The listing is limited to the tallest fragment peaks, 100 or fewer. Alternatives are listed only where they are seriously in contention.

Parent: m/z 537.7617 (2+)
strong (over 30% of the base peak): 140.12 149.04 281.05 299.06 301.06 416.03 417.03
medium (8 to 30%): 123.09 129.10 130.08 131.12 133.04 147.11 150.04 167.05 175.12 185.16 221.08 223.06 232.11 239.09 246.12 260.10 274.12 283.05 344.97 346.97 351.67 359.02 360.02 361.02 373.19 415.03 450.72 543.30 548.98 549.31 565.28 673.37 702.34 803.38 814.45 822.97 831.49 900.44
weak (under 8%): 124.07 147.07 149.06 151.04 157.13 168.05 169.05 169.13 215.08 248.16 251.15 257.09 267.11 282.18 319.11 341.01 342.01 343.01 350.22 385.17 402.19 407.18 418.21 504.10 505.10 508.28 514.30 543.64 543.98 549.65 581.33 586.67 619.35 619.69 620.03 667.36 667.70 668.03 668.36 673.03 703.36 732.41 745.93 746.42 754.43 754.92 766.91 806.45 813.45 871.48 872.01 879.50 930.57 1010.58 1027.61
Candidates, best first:
- SSPTHFGWR, probability 90%
Molecular formula: C49H67N15O13
Calculated mass: 1073.5043 Da
Mass error: +4.2 ppm
Bonds covered: 6 of 8
Measured neutral mass: 1073.509 Da
Peaks accounted for: 565.28 y4 | 351.67 y5^2 | 450.72 y7^2 | 702.34 y5 | 803.38 y6 | 175.12 y1 | 900.44 y7 | 418.21 y3 | 147.07 a2 | 402.19 y6^2

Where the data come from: Recorded for this sample: organism: Nicotiana benthamiana. Cleaved with trypsin. Instrument: Orbitrap Exploris 480, HCD.